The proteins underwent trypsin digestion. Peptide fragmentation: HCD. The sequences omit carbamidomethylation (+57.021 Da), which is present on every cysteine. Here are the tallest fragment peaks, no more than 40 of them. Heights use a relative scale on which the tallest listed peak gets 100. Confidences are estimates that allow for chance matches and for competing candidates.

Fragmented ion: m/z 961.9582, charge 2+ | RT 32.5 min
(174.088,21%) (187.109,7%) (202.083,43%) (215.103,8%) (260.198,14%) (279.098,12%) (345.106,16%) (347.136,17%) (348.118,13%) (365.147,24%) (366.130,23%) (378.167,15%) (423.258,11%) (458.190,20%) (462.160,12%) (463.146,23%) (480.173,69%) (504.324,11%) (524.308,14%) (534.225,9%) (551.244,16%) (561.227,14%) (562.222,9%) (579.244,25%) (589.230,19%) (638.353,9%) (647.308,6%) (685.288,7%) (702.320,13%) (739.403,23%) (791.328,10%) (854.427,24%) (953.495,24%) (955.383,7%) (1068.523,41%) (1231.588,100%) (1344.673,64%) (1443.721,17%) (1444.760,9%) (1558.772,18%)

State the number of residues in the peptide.
16 residues.

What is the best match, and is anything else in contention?
NSYDVIYDVDTNTYIK
Match confidence: 0.99

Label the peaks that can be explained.
mz,ion
174.09,a2
187.11,internal DV-CO
202.08,b2
215.10,internal DV
260.20,y2
279.10,internal YD
347.14,b3-H2O
348.12,b3-NH3
365.15,b3
366.13,internal SYD
378.17,internal YDV
423.26,y3
462.16,b4-H2O
463.15,b4-NH3
480.17,b4
524.31,y4
551.24,a5
561.23,b5-H2O
562.22,b5-NH3
579.24,b5
638.35,y5
739.40,y6
854.43,y7
953.50,y8
1068.52,y9
1231.59,y10
1344.67,y11
1558.77,y13